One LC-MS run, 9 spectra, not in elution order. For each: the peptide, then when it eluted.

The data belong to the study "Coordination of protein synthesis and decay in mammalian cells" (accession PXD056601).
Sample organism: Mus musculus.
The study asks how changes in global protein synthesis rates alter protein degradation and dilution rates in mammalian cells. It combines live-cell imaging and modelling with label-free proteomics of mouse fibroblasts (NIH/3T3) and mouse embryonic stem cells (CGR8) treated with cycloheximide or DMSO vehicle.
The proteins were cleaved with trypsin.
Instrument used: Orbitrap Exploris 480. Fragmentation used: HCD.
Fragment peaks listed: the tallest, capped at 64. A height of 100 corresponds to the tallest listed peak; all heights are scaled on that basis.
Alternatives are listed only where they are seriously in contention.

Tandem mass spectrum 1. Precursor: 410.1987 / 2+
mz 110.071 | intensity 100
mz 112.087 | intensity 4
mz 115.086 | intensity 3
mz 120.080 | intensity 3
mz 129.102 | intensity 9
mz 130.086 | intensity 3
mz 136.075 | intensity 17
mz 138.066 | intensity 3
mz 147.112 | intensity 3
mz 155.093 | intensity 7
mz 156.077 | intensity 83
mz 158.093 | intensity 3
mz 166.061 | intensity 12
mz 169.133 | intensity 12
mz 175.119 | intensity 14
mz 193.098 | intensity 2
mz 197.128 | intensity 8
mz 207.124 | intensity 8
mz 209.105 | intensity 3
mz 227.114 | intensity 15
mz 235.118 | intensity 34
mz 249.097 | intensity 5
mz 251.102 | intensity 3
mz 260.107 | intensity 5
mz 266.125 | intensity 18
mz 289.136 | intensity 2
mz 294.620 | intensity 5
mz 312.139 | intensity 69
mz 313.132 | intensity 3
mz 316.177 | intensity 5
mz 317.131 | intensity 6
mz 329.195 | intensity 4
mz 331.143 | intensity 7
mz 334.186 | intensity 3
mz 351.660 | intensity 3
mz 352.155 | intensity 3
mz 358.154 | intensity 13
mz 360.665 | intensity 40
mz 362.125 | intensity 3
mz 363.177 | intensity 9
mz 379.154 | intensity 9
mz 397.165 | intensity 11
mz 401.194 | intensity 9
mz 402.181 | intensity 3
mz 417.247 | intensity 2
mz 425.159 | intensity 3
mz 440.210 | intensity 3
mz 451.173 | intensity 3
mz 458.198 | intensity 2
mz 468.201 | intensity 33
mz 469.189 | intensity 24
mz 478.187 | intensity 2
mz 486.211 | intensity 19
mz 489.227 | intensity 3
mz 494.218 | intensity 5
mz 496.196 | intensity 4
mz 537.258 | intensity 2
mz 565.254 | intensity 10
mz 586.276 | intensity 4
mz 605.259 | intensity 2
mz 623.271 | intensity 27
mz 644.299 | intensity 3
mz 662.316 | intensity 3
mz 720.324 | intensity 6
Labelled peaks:
156.077  y_1
227.114  y_2
358.154  y_3
486.211  y_4
623.271  y_5
312.139  y_5++
720.324  y_6
360.665  y_6++
197.128  b_2
334.186  b_3
138.066  y_1-H2O
468.201  y_4-H2O
469.189  y_4-NH3
352.155  y_6-NH3++
316.177  b_3-H2O
169.133  a_2
401.194  parent-H2O++
207.124  internal-PH-CO
235.118  internal-PH
260.107  internal-QM
266.125  internal-HQ
331.143  internal-QMA
363.177  internal-PHQ
397.165  internal-HQM
494.218  internal-PHQM
565.254  internal-PHQMA
110.071  immonium H
First choice: VPHQMAH (secure, 99%)
Retention time: 42.9 min

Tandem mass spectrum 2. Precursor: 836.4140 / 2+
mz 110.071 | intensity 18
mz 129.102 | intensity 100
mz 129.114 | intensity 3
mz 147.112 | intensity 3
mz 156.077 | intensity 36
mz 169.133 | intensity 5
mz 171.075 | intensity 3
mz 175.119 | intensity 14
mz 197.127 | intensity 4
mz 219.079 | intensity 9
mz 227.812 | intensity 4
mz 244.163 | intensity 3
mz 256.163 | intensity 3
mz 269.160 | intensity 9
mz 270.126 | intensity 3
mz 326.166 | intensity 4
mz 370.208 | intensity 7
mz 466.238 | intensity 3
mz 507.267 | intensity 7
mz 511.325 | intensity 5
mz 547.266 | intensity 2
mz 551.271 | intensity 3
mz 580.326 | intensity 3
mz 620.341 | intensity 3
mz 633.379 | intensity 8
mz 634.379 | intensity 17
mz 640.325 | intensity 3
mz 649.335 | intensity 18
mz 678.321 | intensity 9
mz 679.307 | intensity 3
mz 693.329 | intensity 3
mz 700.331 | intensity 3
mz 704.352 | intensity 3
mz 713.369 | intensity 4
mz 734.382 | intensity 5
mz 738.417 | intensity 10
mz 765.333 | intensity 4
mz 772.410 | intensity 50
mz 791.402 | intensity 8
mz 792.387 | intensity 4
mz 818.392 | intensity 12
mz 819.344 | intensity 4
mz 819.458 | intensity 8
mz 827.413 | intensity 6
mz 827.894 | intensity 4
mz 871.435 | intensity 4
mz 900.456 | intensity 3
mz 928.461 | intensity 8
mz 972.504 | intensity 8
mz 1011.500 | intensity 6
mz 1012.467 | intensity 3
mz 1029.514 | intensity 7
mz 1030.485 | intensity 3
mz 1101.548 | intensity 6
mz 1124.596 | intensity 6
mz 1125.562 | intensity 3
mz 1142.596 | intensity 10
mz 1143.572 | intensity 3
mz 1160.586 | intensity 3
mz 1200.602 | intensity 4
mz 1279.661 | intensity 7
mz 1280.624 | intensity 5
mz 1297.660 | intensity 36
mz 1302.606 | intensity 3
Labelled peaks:
156.077  y_1
269.160  y_2
370.208  y_3
507.267  y_4
620.341  y_5
734.382  y_6
972.504  y_8
1101.548  y_9
551.271  y_9++
1200.602  y_10
1297.660  y_11
649.335  y_11++
713.369  y_12++
700.331  b_6
1302.606  b_11
1279.661  y_11-H2O
1280.624  y_11-NH3
640.325  y_11-H2O++
693.329  b_12-H2O++
219.079  a_2
827.413  parent-H2O++
827.894  parent-NH3++
466.238  internal-THNL
678.321  internal-PVETHN
110.071  immonium H
First choice: DMKPVETHNLHTLH (secure, 99%)
Retention time: 53.5 min

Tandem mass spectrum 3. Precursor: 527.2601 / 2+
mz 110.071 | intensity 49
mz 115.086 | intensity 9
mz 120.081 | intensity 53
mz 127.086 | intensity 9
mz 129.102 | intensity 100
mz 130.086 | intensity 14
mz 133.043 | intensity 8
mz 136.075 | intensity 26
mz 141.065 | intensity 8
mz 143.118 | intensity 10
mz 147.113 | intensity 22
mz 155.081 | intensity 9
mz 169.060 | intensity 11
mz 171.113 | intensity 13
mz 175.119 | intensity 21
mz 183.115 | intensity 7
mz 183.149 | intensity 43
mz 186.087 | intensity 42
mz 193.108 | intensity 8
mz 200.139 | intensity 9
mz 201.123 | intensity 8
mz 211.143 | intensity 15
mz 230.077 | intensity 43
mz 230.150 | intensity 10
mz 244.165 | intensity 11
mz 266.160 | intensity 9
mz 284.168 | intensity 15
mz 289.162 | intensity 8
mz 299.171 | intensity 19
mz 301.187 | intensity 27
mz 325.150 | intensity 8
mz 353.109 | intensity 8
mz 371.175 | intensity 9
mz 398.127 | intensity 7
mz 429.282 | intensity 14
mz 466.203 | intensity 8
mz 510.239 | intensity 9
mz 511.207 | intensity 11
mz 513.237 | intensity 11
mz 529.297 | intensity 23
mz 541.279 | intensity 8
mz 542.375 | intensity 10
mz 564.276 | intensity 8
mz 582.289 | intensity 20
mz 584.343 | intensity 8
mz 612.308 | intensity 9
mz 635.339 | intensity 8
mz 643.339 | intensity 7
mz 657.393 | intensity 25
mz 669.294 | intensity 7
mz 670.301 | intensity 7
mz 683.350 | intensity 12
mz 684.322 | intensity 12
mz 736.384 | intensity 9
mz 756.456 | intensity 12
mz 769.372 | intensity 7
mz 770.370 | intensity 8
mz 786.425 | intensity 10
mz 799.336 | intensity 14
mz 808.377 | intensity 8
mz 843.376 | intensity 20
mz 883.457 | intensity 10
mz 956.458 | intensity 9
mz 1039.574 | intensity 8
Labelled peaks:
147.113  y_1
284.168  y_2
513.237  y_5
612.308  y_6
683.350  y_7
843.376  y_8
956.458  y_9
211.143  b_2
371.175  b_3
541.279  b_5
129.102  y_1-H2O
130.086  y_1-NH3
266.160  y_2-H2O
183.149  a_2
230.077  internal-GGD
110.071  immonium H
133.043  immonium C(cam)
First choice: PLC[Carbamidomethyl]AVGGDHK (secure, 99%)
Retention time: 65.8 min

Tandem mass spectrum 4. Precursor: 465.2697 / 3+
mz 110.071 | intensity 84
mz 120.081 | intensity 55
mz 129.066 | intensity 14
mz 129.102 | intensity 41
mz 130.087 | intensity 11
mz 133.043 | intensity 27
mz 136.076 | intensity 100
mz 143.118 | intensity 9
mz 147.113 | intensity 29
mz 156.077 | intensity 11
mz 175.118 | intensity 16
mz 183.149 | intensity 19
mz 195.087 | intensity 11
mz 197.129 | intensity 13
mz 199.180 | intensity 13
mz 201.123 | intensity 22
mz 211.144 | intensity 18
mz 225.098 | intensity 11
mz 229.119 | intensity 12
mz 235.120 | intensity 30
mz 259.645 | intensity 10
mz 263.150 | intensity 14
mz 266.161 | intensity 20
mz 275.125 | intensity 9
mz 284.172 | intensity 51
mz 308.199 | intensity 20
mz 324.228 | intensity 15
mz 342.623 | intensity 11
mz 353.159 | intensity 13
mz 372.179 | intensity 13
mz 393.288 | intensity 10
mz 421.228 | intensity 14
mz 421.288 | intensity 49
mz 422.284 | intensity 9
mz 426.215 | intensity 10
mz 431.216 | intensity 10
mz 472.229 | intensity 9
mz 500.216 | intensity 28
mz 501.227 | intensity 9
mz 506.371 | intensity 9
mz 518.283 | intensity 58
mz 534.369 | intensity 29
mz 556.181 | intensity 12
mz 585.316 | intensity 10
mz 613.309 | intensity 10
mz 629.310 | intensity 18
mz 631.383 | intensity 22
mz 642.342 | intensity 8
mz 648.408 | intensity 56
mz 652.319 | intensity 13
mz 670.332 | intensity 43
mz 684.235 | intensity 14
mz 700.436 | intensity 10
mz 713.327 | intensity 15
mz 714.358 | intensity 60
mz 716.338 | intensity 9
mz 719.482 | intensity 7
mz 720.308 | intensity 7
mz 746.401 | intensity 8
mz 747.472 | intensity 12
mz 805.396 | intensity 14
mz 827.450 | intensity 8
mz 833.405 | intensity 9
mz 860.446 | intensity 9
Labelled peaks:
147.113  y_1
284.172  y_2
421.228  y_3
518.283  y_4
259.645  y_4++
746.401  y_6
860.446  y_7
308.199  b_3
421.288  b_4
534.369  b_5
648.408  b_6
747.472  b_7
129.102  y_1-H2O
130.087  y_1-NH3
266.161  y_2-H2O
629.310  y_5-H2O
631.383  b_6-NH3
393.288  a_4
506.371  a_5
719.482  a_7
324.228  internal-PLL
372.179  internal-PHH
110.071  immonium H
First choice: PPLLLNVEPHHK (secure, 99%)
Retention time: 115.8 min

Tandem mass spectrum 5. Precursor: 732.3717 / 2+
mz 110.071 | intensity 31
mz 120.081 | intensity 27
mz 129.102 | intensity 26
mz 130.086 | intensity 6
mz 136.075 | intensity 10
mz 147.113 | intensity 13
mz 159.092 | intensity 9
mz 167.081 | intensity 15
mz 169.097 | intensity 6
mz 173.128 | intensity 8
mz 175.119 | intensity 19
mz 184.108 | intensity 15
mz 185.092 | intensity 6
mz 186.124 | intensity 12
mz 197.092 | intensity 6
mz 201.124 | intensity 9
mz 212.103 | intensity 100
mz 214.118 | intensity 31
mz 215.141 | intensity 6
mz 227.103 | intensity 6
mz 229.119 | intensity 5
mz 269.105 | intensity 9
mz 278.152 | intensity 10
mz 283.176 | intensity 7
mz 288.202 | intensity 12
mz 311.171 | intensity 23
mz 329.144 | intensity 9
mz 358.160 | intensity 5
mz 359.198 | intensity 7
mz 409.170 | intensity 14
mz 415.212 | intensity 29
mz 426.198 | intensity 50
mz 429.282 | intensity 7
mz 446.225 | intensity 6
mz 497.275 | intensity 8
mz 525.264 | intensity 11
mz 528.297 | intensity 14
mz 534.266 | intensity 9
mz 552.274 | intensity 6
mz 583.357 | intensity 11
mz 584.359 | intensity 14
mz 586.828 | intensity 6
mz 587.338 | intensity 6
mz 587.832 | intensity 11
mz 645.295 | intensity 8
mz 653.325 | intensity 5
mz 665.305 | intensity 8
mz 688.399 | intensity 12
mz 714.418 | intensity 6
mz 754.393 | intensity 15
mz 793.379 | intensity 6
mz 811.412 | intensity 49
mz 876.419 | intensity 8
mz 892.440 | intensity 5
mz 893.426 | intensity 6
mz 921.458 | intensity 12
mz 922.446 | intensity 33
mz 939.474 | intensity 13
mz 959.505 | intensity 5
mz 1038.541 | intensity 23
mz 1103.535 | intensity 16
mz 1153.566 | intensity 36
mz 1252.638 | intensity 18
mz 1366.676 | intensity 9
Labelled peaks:
147.113  y_1
278.152  y_2
415.212  y_3
528.297  y_4
754.393  y_6
811.412  y_7
939.474  y_8
1038.541  y_9
1153.566  y_10
1252.638  y_11
1366.676  y_12
212.103  b_2
311.171  b_3
426.198  b_4
525.264  b_5
653.325  b_6
129.102  y_1-H2O
130.086  y_1-NH3
921.458  y_8-H2O
922.446  y_8-NH3
409.170  b_4-NH3
184.108  a_2
283.176  a_3
497.275  a_5
186.124  internal-NV-CO
214.118  internal-NV
227.103  internal-PE
269.105  internal-HM
329.144  internal-NVD
110.071  immonium H
First choice: PNVDVQGPELHMK (secure, 99%)
Retention time: 99.1 min

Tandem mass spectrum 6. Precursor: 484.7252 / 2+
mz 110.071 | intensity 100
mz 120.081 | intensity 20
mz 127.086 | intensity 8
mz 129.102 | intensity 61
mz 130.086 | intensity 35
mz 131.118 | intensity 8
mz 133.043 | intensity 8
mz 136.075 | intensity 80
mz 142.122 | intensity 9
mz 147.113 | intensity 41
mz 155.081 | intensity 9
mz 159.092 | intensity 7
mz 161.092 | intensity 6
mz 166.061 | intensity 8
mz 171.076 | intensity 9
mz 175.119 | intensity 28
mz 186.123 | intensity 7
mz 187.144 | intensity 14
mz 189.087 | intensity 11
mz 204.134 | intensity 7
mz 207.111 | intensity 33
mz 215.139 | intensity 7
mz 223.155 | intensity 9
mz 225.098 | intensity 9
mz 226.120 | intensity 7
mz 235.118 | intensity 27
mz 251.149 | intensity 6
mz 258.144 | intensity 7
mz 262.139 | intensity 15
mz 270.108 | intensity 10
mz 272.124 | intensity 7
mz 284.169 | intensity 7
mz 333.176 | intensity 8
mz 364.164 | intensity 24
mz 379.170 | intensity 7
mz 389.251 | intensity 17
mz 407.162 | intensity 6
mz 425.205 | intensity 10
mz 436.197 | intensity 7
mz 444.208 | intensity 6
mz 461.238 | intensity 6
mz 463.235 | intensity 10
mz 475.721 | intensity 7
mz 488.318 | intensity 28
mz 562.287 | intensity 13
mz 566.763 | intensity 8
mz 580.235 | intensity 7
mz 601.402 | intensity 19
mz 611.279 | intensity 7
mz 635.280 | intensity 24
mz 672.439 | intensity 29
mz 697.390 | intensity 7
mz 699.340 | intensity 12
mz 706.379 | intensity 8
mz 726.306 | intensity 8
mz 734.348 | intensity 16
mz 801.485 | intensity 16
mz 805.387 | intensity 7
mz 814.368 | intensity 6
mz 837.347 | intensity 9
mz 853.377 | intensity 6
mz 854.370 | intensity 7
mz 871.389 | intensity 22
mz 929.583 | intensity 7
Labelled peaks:
147.113  y_1
333.176  y_3
461.238  y_4
562.287  y_5
699.340  y_6
814.368  y_7
871.389  y_8
436.197  y_8++
155.081  b_2
270.108  b_3
407.162  b_4
129.102  y_1-H2O
130.086  y_1-NH3
258.144  y_2-H2O
444.208  y_4-NH3
853.377  y_8-H2O
854.370  y_8-NH3
127.086  a_2
379.170  a_4
475.721  parent-H2O++
110.071  immonium H
First choice: PGDHTQGEK (secure, 99%)
Retention time: 64.3 min

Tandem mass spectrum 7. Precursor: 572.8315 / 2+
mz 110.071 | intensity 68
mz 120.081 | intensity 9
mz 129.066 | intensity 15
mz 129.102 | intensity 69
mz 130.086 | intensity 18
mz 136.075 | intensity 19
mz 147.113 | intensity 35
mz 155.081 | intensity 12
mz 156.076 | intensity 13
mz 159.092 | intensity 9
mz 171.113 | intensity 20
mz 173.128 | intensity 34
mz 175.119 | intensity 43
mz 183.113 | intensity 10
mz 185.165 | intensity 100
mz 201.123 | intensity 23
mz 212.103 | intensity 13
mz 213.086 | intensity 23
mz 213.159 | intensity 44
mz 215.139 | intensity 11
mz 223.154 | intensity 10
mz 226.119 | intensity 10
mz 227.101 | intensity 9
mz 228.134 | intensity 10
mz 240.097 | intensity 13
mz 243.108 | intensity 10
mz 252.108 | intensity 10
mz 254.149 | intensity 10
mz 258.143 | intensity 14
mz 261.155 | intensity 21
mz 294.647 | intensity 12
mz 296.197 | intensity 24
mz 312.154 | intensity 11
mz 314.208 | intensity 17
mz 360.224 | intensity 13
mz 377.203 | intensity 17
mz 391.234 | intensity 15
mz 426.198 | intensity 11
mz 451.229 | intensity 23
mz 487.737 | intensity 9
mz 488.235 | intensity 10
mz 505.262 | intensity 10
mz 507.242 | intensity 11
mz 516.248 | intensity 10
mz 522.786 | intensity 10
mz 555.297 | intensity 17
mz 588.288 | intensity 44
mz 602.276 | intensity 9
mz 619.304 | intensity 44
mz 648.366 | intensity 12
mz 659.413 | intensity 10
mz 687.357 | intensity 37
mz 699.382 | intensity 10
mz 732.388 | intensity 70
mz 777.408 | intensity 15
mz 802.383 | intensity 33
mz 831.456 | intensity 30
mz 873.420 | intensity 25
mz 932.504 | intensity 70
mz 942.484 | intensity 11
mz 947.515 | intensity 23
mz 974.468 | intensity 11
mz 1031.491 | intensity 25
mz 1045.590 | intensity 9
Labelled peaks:
147.113  y_1
377.203  y_3
505.262  y_4
619.304  y_5
732.388  y_6
831.456  y_7
932.504  y_8
1045.590  y_9
213.159  b_2
314.208  b_3
129.102  y_1-H2O
130.086  y_1-NH3
258.143  y_2-H2O
488.235  y_4-NH3
602.276  y_5-NH3
296.197  b_3-H2O
185.165  a_2
First choice: VLTVINQTQ[Deamidated]K (probable, 95%)
Retention time: 65.4 min

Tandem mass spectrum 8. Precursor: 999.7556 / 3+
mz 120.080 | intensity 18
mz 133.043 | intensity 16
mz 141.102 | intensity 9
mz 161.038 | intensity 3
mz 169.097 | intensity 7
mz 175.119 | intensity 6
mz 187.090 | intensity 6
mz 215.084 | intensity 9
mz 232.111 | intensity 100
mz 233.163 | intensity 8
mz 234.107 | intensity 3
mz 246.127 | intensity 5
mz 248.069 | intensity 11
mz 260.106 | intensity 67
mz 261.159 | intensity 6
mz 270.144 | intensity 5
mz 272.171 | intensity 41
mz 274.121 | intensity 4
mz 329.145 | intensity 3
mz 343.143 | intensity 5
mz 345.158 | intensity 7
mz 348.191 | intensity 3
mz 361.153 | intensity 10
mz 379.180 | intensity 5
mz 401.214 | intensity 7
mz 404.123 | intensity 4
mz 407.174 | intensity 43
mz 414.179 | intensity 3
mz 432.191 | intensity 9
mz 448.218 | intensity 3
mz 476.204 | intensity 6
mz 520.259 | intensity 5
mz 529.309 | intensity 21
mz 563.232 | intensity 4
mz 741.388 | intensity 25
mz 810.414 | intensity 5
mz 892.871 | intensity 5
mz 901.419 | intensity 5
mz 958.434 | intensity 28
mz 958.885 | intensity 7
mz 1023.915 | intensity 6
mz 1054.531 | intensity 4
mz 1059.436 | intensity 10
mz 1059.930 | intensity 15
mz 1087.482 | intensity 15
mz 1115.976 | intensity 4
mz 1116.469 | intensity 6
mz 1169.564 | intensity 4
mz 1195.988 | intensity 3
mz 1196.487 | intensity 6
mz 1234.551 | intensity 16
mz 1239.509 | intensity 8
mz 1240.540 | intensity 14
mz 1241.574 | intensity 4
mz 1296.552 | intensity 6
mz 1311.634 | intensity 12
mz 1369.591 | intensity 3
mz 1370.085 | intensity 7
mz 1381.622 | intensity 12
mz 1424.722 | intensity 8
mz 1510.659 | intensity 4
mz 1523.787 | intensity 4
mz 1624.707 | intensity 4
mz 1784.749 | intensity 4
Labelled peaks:
175.119  y_1
272.171  y_2
401.214  y_3
529.309  y_4
741.388  y_6
901.419  y_7
958.434  y_8
1087.482  y_9
1234.551  y_10
1381.622  y_11
1510.659  y_12
1624.707  y_13
1784.749  y_14
892.871  y_14++
1023.915  y_16++
1059.436  y_17++
1115.976  y_18++
1195.988  y_19++
1239.509  y_20++
1369.591  y_22++
260.106  b_2
407.174  b_3
520.259  b_4
133.043  a_1
232.111  a_2
379.180  a_3
233.163  internal-FL-CO
246.127  internal-C[Carbamidomethyl]I-CO
248.069  internal-SC[Carbamidomethyl]
261.159  internal-FL
274.121  internal-C[Carbamidomethyl]I
343.143  internal-LSC[Carbamidomethyl]-H2O
345.158  internal-C[Carbamidomethyl]IA
348.191  internal-FLS
361.153  internal-LSC[Carbamidomethyl]
404.123  internal-C[Carbamidomethyl]NE
432.191  internal-SC[Carbamidomethyl]IA
120.080  immonium F
1059.930  y_17++ isotope
1116.469  y_18++ isotope
1196.487  y_19++ isotope
1370.085  y_22++ isotope
First choice: C[Carbamidomethyl]VFLSC[Carbamidomethyl]IAMMC[Carbamidomethyl]NEFFEGC[Carbamidomethyl]PDKEPR (secure, 99%)
Retention time: 127.1 min

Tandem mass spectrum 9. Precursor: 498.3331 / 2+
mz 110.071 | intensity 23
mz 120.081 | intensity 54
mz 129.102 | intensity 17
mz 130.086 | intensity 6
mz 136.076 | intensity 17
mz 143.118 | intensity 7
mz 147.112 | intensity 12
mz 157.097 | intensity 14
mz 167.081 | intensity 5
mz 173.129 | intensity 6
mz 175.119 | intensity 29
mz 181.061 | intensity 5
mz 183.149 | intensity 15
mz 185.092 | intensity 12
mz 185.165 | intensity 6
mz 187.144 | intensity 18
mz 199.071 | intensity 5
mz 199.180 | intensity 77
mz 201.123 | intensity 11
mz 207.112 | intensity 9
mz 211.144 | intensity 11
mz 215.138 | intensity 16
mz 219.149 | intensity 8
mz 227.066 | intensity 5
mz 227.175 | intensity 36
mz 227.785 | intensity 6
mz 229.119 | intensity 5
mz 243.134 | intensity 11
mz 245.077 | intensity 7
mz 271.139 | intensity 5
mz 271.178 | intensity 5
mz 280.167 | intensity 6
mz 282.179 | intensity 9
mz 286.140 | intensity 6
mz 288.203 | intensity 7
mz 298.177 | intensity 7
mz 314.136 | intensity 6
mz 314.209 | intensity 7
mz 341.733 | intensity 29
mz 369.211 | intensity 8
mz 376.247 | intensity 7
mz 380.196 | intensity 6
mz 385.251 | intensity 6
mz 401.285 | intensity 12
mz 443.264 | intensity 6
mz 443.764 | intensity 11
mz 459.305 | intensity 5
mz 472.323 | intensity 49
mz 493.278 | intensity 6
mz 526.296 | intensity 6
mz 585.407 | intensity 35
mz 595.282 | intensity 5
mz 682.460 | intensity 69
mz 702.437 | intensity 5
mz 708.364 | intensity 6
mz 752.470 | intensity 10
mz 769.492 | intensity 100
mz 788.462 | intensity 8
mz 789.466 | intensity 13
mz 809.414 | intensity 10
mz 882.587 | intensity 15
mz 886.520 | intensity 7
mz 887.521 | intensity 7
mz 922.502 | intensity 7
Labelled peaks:
175.119  y_1
288.203  y_2
401.285  y_3
472.323  y_4
585.407  y_5
682.460  y_6
341.733  y_6++
769.492  y_7
385.251  y_7++
882.587  y_8
227.175  b_2
314.209  b_3
271.178  y_2-NH3
752.470  y_7-NH3
376.247  y_7-H2O++
199.180  a_2
157.097  internal-SP-CO
167.081  internal-SP-H2O
173.129  internal-LS-CO
183.149  internal-PL-CO
185.092  internal-SP
201.123  internal-LS
211.144  internal-PL
280.167  internal-LSP-H2O
282.179  internal-PLA
298.177  internal-LSP
369.211  internal-SPLA
First choice: LLSPLALLR (secure, 99%)
Retention time: 123.4 min